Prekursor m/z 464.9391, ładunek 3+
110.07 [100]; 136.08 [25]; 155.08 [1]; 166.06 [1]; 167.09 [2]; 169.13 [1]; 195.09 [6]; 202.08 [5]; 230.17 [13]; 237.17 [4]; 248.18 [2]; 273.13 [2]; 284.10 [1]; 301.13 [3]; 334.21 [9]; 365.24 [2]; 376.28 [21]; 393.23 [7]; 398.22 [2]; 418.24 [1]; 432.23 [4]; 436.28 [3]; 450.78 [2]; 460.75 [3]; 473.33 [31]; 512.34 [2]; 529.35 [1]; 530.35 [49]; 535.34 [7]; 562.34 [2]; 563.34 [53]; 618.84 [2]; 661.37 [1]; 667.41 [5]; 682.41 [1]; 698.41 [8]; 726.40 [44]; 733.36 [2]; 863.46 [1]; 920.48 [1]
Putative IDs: {"(+229.16)-YAVYHGPK(+229.16)": 0.99}
Mods: a TMT 6/10/11-plex tag on the N-terminus and a TMT 6/10/11-plex tag on K8
Calculated mass: 1391.7967 Da
Error: -0.9 ppm
Matched intensity: 94%
Cleavages seen: 6 of 7
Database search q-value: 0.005
Specificity: one end was not made by the enzyme
Peak assignments: 376.28: y1, 473.33: y2, 237.17: y2(2+), 530.35: y3, 667.41: y4, 334.21: y4(2+), 393.23: b1, 563.34: b3, 726.40: b4, 863.46: b5, 432.23: b5(2+), 920.48: b6, 460.75: b6(2+), 512.34: y3-H2O, 365.24: a1, 436.28: a2, 535.34: a3, 698.41: a4, 155.08: internal-GP, 167.09: internal-HG-CO, 195.09: internal-HG, 273.13: internal-YH-CO, 301.13: internal-YH, 110.07: Imm-H, 136.08: Imm-Y, 230.17: whole tag

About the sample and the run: The biological source of the sample is Chryseobacterium sp. P567. Sample details: strain: WX1; material: cells; time: 24 h; medium: doxycycline degradation medium. Cleaved with trypsin. MS instrument: Orbitrap Exploris 480 | fragmentation: HCD.